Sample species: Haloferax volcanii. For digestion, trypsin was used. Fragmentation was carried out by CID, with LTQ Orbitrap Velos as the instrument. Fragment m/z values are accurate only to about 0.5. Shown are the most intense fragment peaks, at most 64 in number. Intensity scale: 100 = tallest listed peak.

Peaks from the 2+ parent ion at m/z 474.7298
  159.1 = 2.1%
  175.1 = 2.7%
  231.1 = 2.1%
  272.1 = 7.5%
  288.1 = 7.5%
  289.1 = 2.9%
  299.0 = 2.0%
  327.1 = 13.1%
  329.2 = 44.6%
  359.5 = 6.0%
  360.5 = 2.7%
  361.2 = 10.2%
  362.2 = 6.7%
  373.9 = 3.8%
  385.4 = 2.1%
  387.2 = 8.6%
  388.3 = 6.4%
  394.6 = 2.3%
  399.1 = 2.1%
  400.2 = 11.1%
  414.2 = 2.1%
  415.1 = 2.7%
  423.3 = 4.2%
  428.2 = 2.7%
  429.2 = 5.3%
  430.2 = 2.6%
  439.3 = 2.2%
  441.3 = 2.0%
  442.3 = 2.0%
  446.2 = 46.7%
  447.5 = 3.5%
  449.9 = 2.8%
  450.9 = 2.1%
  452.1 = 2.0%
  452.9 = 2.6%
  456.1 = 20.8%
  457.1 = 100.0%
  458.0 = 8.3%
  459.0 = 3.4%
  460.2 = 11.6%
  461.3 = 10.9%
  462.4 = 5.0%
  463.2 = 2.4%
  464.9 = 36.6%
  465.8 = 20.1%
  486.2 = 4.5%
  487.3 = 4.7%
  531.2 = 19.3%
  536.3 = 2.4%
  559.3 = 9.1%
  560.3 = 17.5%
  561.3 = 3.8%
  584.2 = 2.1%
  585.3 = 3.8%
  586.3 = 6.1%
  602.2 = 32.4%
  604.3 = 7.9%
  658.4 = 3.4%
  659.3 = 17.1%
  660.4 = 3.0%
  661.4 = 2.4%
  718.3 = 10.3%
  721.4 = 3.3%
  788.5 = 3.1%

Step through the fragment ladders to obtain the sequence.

For precursor m/z 474.7298 and charge 2+: neutral mass 947.445 Da.

With water plus a proton (19.018) as the starting point, the y ladder from the C-terminus reads:
y1 175.1: +156.1 = R
y2 272.1: +97.0 = P
y3 329.2: +57.1 = G
y4 400.2: +71.0 = A
y5 457.1: +56.9 = G
y6 604.3: +147.2 = F
y(n) 718.3: +114.0 = maybe N, or G + G
The last y ion falls 230.2 short of MH+, which corresponds to a gap (could be D + D, or E + T, or M + V, in either order)

b ions, from the N-terminus, starting at a proton (1.007):
b2 231.1: +230.1 = a gap (could be D + D, or E + T, or M + V, in either order)
b3 288.1: +57.0 = G

Given the precursor mass, the b ion at 288.1 and the y ion at 604.3 break bonds that are 57.1 apart: G

Together the steps give [230.1 Da]GGFGAGPR, with each open stretch written as its mass.

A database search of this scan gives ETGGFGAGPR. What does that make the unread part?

ET weighs 230.090, for the gap of 230.1.
The whole peptide comes to 947.446 Da, against 947.445 measured.

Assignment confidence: 0.99
Marked peaks:
mz,ion
175.1,y1+
272.1,y2+
329.2,y3+
400.2,y4+
457.1,y5+
604.3,y6+
718.3,y8+
231.1,b2+
288.1,b3+
439.3,y5-H2O+
586.3,y6-H2O+
327.1,b4-H2O+
531.2,b6-H2O+
602.2,b7-H2O+
659.3,b8-H2O+
458.0,y5+ isotope
660.4,b8-H2O+ isotope